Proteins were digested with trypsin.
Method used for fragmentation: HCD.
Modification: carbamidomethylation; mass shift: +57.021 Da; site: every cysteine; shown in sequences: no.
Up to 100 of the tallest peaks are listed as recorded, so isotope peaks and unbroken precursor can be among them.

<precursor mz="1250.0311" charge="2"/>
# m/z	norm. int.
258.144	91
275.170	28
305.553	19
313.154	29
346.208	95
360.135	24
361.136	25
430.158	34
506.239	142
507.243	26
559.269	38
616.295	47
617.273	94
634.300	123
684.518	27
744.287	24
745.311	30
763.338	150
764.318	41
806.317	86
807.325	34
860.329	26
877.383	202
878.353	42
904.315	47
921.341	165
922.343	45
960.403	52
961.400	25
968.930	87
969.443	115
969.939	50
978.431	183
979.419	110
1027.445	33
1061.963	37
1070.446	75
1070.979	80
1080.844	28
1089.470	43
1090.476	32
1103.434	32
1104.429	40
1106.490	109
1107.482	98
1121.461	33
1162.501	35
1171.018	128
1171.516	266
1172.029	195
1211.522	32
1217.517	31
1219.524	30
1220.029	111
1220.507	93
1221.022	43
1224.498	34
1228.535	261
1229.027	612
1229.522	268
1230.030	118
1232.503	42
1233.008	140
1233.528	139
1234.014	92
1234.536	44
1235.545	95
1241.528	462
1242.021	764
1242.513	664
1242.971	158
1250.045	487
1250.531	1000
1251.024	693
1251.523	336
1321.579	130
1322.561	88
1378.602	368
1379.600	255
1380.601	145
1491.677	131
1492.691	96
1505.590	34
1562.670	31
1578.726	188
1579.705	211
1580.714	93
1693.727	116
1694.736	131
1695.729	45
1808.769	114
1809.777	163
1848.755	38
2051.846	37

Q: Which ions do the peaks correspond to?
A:
258.144	y2-17
275.170	y2
346.208	y3
360.135	QCA internal
361.136	b3
430.158	b4-18
506.239	y4
507.243	y4 M+1
617.273	y5-17
634.300	y5
763.338	y6
806.317	b7
807.325	b7 M+1
877.383	y7
904.315	b8-17
921.341	b8
922.343	b8 M+1
968.930	y17(2+)
978.431	y8
1089.470	y9-17
1090.476	y9-17 M+1
1104.429	b10-17
1106.490	y9
1121.461	b10
1162.501	y21-17(2+)
1171.018	y21(2+)
1171.516	y21(2+) M+1
1217.517	y10-17
1241.528	precursor-17(2+)
1242.021	precursor-17(2+) M+1
1242.513	precursor-17(2+) M+2
1321.579	y11
1378.602	y12
1379.600	y12 M+1
1380.601	y12 M+2
1491.677	y13
1492.691	y13 M+1
1578.726	y14
1693.727	y15
1694.736	y15 M+1
1695.729	y15 M+2
1808.769	y16
1809.777	y16 M+1
1848.755	b17-17

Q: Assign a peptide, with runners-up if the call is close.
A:
1. (carb)-DTTSDKDDSLGSQQTNEQCAQK (confidence 99%)

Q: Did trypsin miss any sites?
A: The sequence shows 1: after K6.